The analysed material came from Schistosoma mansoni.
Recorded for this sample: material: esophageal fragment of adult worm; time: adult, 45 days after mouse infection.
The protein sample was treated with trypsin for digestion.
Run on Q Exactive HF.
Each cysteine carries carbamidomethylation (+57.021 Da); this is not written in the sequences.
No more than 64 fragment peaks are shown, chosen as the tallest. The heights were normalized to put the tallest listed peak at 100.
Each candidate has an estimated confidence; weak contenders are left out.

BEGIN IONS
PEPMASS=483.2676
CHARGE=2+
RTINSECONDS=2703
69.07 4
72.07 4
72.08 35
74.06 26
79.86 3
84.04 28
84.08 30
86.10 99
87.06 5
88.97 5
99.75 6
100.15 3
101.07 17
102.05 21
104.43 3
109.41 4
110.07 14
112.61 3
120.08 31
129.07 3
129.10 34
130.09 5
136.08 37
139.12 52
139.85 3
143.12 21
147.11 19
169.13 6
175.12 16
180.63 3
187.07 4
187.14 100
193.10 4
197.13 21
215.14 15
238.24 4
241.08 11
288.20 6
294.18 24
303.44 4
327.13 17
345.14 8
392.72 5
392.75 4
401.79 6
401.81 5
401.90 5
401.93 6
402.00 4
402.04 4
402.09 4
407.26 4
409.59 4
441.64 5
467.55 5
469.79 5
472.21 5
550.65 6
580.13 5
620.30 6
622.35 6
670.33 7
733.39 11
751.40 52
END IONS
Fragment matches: y1 147.11; y2 294.18; y3 407.26; y5 622.35; y6 751.40; b2 215.14; y1-18 129.10; y1-17 130.09; y6-18 733.39; b2-18 197.13; a1 74.06; a2 187.14; ENT-18 internal 327.13; ENT internal 345.14; imm(E-18) 84.04; imm(K-17) 84.08; imm(L/I) 86.10; imm(N) 87.06; imm(E) 102.05; imm(F) 120.08
Call: TLENTIFK (99%)
Modifications: none | Theoretical neutral mass: 964.5229 Da | Mass error: -2.4 ppm | Matched intensity: 60% | Bonds covered: 5 of 7 | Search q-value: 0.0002